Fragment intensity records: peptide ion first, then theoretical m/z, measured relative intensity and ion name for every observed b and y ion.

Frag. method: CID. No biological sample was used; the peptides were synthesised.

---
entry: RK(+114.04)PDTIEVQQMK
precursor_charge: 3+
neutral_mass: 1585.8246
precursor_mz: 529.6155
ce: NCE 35
mass: [248.653,267.639,278.153,306.167,317.173,356.690,381.694,399.246,406.212,413.233,438.236,477.754,488.760,496.299,534.270,546.274,591.317,594.800,611.326,633.339,655.347,712.374,715.869,720.867,762.381,825.458,875.466,954.500,976.513]
intensity: [2,2,7,3,6,6,9,81,12,87,12,54,15,4,3,1,10,3,17,55,11,18,3,25,100,14,5,3,1]
ion: ["b3++","y4++","y2","b4++","y5++","b5++","y6++","b2","y3","b6++","y7++","b7++","y8++","b3","y4","y9++","b9++","y10++","b4","y5","b10++","b5","y11++","b11++","y6","b6","y7","b7","y8"]

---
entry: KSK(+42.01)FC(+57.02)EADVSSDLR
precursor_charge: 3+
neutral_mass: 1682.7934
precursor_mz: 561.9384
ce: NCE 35
mass: [175.119,216.134,288.203,289.151,338.685,386.240,396.198,403.230,411.694,431.717,447.213,490.262,496.238,504.726,533.308,554.261,576.253,577.294,597.777,641.293,649.788,676.362,693.339,698.806,755.348,778.357,791.389,822.381,862.427,893.419,1008.445,1107.514]
intensity: [1,1,11,2,7,4,3,11,6,2,18,37,3,33,11,45,7,100,34,5,2,17,3,11,4,6,18,5,3,5,14,1]
ion: ["y1","b2","y2","y5++","y6++","b3","y7++","y3","b6++","y8++","b7++","y4","y9++","b8++","b4","b9++","y10++","y5","b10++","b11++","y11++","y6","b5","b12++","b13++","y13++","y7","b6","y8","b7","b8","b9"]

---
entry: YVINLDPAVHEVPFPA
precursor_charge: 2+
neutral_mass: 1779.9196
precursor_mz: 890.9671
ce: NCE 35
mass: [334.176,431.229,490.266,530.297,532.282,589.796,603.350,626.322,659.340,675.856,703.359,718.377,724.383,759.901,796.399,797.917,809.435,815.430,846.443,966.504,985.535,1063.557,1122.594,1178.584,1251.637,1291.668,1350.705,1405.711,1447.758,1518.795,1594.826]
intensity: [2,32,2,2,2,1,4,2,1,4,2,12,9,4,16,36,4,4,36,2,6,20,2,14,3,2,100,3,2,1,26]
ion: ["y3","y4","b4","y5","y10++","y11++","b5","b11++","y6","b12++","y13++","b6","b13++","y14++","y7","b14++","y15++","b7","b15++","y9","b9","y10","b10","y11","b11","y12","b12","y13","b13","y14","b14"]

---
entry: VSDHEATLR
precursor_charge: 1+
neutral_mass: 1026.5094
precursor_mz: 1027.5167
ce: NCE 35
mass: [460.288,568.236,639.273,726.389,740.321,841.416,853.405]
intensity: [10,3,3,100,3,4,9]
ion: ["y4","b5","b6","y6","b7","y7","b8"]